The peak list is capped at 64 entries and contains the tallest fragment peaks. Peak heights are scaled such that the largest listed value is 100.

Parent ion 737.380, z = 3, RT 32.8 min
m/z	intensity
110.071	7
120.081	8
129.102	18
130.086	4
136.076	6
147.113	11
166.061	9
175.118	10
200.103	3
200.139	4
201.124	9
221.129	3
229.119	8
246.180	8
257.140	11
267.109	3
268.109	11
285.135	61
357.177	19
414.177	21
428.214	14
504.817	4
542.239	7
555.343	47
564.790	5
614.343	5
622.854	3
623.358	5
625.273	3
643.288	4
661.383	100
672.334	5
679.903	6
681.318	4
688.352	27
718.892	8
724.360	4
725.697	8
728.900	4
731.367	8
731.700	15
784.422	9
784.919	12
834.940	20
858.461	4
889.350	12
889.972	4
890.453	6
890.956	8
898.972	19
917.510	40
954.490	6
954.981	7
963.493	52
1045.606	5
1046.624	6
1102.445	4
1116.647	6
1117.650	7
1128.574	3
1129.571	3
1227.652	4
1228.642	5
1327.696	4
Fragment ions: 175.118 [y1 +R]; 504.817 [y9 2+]; 555.343 [y10 2+ +T]; 661.383 [y12 2+ +PD]; 718.892 [y13 2+ +D]; 784.422 [y14 2+ +M]; 834.940 [y15 2+ +T]; 898.972 [y16 2+ +Q]; 963.493 [y17 2+ +E]; 688.352 [y18 3+ +H]; 285.135 [b2 +FH]; 414.177 [b3 +E]; 542.239 [b4 +Q]; 643.288 [b5 +T]; 889.350 [b7 +MD]; 889.972 [y16-H2O 2+]; 890.453 [y16-NH3 2+]; 954.490 [y17-H2O 2+]; 954.981 [y17-NH3 2+]; 625.273 [b5-H2O]; 257.140 [a2]; 731.367 [parent-H2O 3+]; 731.700 [parent-NH3 3+]; 201.124 [internal SL]; 267.109 [internal HE]; 357.177 [internal TPAS]; 110.071 [immonium H]; 120.081 [immonium F]; 784.919 [y14 2+ M+1]; 890.956 [y16-NH3 2+ M+1]
Possible identities: {"FHEQTMDPDTPASLRPVLR": 0.90}
Elemental formula: C96H152N28O30S; Intensity explained: 69%

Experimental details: The sample derives from Scophthalmus maximus. Turbot were injected intraperitoneally with PBS, live Edwardsiella piscicida EIB202, or inactivated EIB202 to test how immune stimulation changes the liver lipid droplet proteome. Liver lipid droplets were isolated 48 hours after injection and analysed by label-free quantitative proteomics. Recorded for this sample: material: liver lipid droplets; time: 48 hours post-injection; treatment: PBS injection (control). The protease used was trypsin. Instrument: Q Exactive HF, HCD.